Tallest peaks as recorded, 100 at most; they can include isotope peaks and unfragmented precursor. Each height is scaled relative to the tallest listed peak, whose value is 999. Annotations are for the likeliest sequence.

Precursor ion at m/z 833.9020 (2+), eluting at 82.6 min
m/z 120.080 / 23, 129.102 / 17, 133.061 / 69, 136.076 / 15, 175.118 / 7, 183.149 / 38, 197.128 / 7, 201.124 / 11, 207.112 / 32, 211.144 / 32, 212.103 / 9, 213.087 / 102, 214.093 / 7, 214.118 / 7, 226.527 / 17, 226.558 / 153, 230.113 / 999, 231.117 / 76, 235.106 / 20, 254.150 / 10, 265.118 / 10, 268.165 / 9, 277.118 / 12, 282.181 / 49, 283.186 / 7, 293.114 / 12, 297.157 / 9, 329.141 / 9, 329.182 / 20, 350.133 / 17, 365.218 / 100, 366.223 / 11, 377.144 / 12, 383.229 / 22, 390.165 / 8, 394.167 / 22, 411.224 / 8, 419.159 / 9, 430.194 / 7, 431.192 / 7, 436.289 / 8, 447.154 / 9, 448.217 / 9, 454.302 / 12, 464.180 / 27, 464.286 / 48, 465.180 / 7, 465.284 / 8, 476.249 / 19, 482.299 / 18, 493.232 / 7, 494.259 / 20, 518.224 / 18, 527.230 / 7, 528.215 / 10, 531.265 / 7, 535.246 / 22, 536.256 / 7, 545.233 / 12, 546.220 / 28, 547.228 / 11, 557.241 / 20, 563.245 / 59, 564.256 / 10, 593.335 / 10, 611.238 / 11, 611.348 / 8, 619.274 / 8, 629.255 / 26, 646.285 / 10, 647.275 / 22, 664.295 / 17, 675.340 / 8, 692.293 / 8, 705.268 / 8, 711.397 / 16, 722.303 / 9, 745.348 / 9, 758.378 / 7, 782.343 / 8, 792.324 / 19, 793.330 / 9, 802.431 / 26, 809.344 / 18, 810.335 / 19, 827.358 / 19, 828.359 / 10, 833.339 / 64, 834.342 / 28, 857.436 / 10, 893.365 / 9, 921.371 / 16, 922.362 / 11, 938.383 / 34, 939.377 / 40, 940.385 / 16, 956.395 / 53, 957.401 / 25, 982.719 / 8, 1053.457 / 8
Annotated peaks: 230.11 -> y2, 213.09 -> y2-NH3, 231.12 -> y2 isotope, 133.06 -> y1, 563.25 -> b5, 956.40 -> b8, 282.18 -> PIA internal, 939.38 -> b8-NH3, 183.15 -> PI-CO internal, 938.38 -> b8-H2O, 207.11 -> a2, 211.14 -> PI internal, 546.22 -> b5-NH3, 464.18 -> b4, 957.40 -> b8 isotope, 120.08 -> Imm-F, 647.28 -> b6-NH3, 535.25 -> a5, 383.23 -> PIAT internal, 329.18 -> y3, 235.11 -> b2, 810.34 -> b7-NH3, 827.36 -> b7, 809.34 -> b7-H2O, 482.30 -> PIATV internal, 664.30 -> b6, 350.13 -> b3, 711.40 -> y7, 940.39 -> b8-NH3 isotope, 136.08 -> Imm-Y, 545.23 -> b5-H2O, 377.14 -> FDN internal, 293.11 -> YE internal, 547.23 -> b5-NH3 isotope, 201.12 -> VT internal, 828.36 -> b7 isotope, 265.12 -> TY internal, 646.29 -> b6-H2O, 212.10 -> y2-H2O, 447.15 -> b4-NH3, 1053.46 -> b9, 390.17 -> YEP internal, 411.22 -> EPIA internal, 214.09 -> y2-NH3 isotope, 214.12 -> NV internal, 197.13 -> VP internal, 465.18 -> b4 isotope, 430.19 -> DNVT internal, 283.19 -> PIA internal isotope, 493.23 -> VTYE internal
First choice: SFDNVTYEPIATVPN
Assignment confidence: almost certain, 99%
Mods: none
Chemical formula: C75H111N17O26
Error: +0.5 ppm
Matched intensity: 70%
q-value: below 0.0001
Protein: Uncharacterized protein (Ferpe_1343, H9UD27)
Location: 585-599
Protein's organism: Fervidobacterium pennivorans
Observed mass: 1665.789 Da
Residues the ladder does not order: S1-F2, I10-T12

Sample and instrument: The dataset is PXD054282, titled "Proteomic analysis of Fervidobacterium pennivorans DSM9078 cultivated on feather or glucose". Sampled organism(s): Fervidobacterium pennivorans DSM 9078. Experimental condition: strain: DSM 9078; genome: CP003260. The proteins underwent trypsin digestion. Run on Orbitrap Exploris 480.